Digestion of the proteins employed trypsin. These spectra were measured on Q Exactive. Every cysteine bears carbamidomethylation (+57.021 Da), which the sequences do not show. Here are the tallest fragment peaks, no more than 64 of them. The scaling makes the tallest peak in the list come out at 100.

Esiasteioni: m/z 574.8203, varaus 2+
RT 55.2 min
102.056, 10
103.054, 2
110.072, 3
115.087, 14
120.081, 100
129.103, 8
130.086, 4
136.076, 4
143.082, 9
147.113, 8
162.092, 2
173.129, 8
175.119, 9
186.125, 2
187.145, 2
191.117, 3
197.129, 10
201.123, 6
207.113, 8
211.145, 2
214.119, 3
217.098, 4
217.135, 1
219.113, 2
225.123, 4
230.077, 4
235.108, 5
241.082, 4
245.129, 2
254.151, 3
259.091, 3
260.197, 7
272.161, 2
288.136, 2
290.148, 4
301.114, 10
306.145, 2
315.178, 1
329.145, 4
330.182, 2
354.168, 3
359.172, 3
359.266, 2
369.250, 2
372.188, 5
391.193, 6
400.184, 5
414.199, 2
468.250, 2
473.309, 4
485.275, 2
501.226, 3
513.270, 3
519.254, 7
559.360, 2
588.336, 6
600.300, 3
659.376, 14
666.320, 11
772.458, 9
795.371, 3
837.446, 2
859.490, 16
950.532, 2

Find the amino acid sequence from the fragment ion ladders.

The 2+ precursor ion, m/z 574.8203, has neutral mass 1147.626 Da.

y series from the C-terminal end, starting value H2O + H+ (19.018):
y1 147.113: +128.095 = K
y2 260.197: +113.084 = L/I
y3 359.266: +99.069 = V
y4 473.309: +114.043 = N
y5 588.336: +115.027 = D
y6 659.376: +71.040 = A
y7 772.458: +113.082 = L/I
y8 859.490: +87.032 = S
From: last y ion; to: whole peptide (MH+); difference: 289.14 = residues not identified by this step

In the b series, reading runs from the N-terminus and begins at a proton (1.007):
b2 143.082: +142.075 = maybe A + A
b3 290.148: +147.066 = F

Partial sequence: <142.075>FSLADNVLK. L stands for leucine or isoleucine, which have the same mass.

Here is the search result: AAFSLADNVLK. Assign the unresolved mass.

142.075: AA, 142.074 by calculation
Its calculated mass is 1147.624 Da, and the precursor gives 1147.626.

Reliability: 99%
Peak identities: 115.09 a2, 120.08 Imm-F, 129.10 y1-H2O, 130.09 y1-NH3, 143.08 b2, 147.11 y1, 173.13 internal-SL-CO, 186.13 internal-NV-CO, 191.12 internal-AF-CO, 201.12 internal-SL, 207.11 internal-FS-CO, 214.12 internal-NV, 217.10 internal-FS-H2O, 219.11 internal-AF, 230.08 internal-DN, 235.11 internal-FS, 254.15 internal-SLA-H2O, 260.20 y2, 272.16 internal-SLA, 288.14 internal-AFS-H2O, 290.15 b3, 301.11 internal-ADN, 306.15 internal-AFS, 329.15 internal-DNV, 359.17 b4-H2O, 359.27 y3, 400.18 internal-ADNV, 414.20 internal-LADN, 473.31 y4, 588.34 y5, 659.38 y6, 772.46 y7, 859.49 y8